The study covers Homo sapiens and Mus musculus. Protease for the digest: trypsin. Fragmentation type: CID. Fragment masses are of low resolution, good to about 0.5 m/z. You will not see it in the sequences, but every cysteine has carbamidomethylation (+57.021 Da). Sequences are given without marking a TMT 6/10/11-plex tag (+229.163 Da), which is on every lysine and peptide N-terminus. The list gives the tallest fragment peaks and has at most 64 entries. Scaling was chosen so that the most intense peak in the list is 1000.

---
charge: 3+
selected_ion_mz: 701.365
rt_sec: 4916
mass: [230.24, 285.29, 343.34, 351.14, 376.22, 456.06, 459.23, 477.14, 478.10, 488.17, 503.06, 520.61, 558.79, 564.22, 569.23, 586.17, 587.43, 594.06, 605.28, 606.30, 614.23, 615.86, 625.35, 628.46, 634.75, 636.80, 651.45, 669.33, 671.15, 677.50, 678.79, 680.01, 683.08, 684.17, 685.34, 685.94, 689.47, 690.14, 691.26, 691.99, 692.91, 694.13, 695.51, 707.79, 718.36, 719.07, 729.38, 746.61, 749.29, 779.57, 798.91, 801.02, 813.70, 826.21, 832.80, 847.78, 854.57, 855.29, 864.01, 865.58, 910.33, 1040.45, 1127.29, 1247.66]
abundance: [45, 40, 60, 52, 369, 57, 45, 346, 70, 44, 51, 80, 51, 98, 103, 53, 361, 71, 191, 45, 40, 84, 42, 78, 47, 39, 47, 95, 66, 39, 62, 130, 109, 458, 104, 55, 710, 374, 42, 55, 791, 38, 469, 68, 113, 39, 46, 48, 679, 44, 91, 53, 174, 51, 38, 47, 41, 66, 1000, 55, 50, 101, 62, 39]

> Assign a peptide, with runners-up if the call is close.
EEFYNQSQELQTK
Reliability: secure, 99%

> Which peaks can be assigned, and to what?
864.01 (b12++); 692.91 (b9++); 749.29 (b10++); 695.51 (precursor-H2O+++); 376.22 (y1); 477.14 (y2); 605.28 (y3); 813.70 (b11++); 718.36 (y4); 1040.45 (b6); 564.22 (b7++); 798.91 (y11-H2O++); 520.61 (b6++); 478.10 (y2 isotope); 606.30 (y3 isotope); 459.23 (y2-H2O)

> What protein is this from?
Hamartin (TSC1, Q92574, Homo sapiens), residues 787 to 799 (not unique: other genes encoding it, 1).

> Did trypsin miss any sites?
No missed cleavages.

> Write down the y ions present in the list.
y1, y2, y3 and y4.